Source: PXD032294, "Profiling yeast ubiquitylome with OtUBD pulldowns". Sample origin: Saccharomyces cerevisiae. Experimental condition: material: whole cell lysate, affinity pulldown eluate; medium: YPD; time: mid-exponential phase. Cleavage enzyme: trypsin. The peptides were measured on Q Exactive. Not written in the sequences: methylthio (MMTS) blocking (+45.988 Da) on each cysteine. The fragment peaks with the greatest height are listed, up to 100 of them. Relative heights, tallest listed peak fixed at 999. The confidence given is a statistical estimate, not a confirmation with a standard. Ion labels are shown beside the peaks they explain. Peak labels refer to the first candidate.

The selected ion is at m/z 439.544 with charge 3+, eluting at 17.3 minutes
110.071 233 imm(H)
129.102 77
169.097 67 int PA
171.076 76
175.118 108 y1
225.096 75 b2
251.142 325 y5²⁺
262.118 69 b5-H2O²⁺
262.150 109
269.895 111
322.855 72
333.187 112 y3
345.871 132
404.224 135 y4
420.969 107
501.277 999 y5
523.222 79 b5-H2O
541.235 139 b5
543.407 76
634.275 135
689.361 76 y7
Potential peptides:
* HSTNTSSTPASAR [99%]
Matched intensity: 73% | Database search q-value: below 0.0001 | Source protein: Arrestin-related trafficking adapter 3 (ALY2, P47029) | Organism: Saccharomyces cerevisiae | Precursor neutral mass: 1315.610 Da | Order taken from the database: H1-S2, T3-T5, S7-T8, S11-A12